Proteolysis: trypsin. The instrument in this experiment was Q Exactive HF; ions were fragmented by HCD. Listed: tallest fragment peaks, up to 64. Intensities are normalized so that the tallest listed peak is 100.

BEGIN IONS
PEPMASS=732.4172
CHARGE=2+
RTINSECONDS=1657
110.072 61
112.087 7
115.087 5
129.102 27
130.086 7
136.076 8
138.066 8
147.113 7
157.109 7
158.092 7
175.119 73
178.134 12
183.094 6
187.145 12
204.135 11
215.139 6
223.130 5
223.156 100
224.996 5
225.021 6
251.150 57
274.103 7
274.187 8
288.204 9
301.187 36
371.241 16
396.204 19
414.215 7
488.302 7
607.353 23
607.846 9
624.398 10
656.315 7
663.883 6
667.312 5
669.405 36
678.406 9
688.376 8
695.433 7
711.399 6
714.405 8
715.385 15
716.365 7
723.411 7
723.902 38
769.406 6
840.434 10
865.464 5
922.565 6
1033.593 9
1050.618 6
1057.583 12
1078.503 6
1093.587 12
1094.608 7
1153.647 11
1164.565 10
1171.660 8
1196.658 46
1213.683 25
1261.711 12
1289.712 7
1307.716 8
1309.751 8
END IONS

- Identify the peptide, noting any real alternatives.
  1. HIYQNLAPRPVR (99%)

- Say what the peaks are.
  175.119 y1 | 274.187 y2 | 371.241 y3 | 624.398 y5 | 695.433 y6 | 922.565 y8 | 1050.618 y9 | 1213.683 y10 | 607.353 y10++ | 663.883 y11++ | 251.150 b2 | 414.215 b3 | 656.315 b5 | 769.406 b6 | 840.434 b7 | 1093.587 b9 | 1289.712 b11 | 157.109 y1-H2O | 158.092 y1-NH3 | 678.406 y6-NH3 | 1033.593 y9-NH3 | 1196.658 y10-NH3 | 1309.751 y11-NH3 | 396.204 b3-H2O | 223.156 a2 | 1261.711 a11 | 723.411 p-H2O++ | 723.902 p-NH3++ | 110.072 immonium H | 112.087 immonium R-NH3 | 136.076 immonium Y